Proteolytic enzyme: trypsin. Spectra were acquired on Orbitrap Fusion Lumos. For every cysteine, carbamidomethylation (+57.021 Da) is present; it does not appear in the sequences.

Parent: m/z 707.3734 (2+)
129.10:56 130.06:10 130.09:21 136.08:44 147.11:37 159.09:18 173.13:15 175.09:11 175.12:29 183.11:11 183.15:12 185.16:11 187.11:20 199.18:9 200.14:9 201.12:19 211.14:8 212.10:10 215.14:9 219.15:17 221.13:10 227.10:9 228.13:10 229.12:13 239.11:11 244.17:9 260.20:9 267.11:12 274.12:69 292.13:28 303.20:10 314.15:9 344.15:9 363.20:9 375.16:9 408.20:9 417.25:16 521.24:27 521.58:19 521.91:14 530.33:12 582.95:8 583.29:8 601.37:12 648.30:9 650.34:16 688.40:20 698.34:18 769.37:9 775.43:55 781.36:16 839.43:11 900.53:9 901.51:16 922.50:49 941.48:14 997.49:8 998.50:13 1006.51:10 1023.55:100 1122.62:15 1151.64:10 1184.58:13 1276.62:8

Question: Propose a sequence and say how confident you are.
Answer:
  GSFVTFSSALNGVK: 99%

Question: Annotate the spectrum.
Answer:
  147.11 y1
  303.20 y3
  417.25 y4
  530.33 y5
  601.37 y6
  688.40 y7
  775.43 y8
  922.50 y9
  1023.55 y10
  1122.62 y11
  292.13 b3
  997.49 b10
  129.10 y1-H2O
  130.09 y1-NH3
  1006.51 y10-NH3
  274.12 b3-H2O
  173.13 int VT-CO
  183.11 int VT-H2O
  200.14 int LN-CO
  201.12 int VT
  228.13 int LN

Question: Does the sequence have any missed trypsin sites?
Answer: No missed sites.

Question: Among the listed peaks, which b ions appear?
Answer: b3 and b10.

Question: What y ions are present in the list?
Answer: y1, y3, y4, y5, y6, y7, y8, y9, y10 and y11.